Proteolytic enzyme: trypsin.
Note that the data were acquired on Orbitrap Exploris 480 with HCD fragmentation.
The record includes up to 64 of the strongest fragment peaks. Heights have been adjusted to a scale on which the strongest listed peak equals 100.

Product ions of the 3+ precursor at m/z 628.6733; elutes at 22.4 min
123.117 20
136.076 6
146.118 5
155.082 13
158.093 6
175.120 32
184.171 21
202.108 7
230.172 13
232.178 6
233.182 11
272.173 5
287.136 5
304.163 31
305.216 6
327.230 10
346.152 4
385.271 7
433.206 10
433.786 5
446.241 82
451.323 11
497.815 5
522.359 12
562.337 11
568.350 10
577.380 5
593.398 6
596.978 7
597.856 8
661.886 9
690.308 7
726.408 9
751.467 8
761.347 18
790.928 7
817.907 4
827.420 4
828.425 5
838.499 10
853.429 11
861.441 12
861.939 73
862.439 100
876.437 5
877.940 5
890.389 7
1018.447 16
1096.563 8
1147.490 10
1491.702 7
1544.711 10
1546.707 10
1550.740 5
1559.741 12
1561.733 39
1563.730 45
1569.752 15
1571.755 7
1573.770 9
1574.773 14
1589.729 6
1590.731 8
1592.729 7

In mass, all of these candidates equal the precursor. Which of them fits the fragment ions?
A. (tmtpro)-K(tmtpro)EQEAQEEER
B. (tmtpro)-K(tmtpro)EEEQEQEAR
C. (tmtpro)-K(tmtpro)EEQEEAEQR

Candidate A. The counts of b and y ions that match are 15 for A, 4 for B and 6 for C.

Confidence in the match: very high, 99%
Ion assignments:
* 158.093 = y1-NH3
* 175.120 = y1
* 287.136 = y2-NH3
* 304.163 = y2
* 305.216 = tag ion
* 433.206 = y3
* 433.786 = b2++
* 497.815 = b3++
* 562.337 = b4++
* 597.856 = b5++
* 661.886 = b6++
* 690.308 = y5
* 726.408 = b7++
* 761.347 = y6
* 790.928 = b8++
* 890.389 = y7
* 1018.447 = y8
* 1147.490 = y9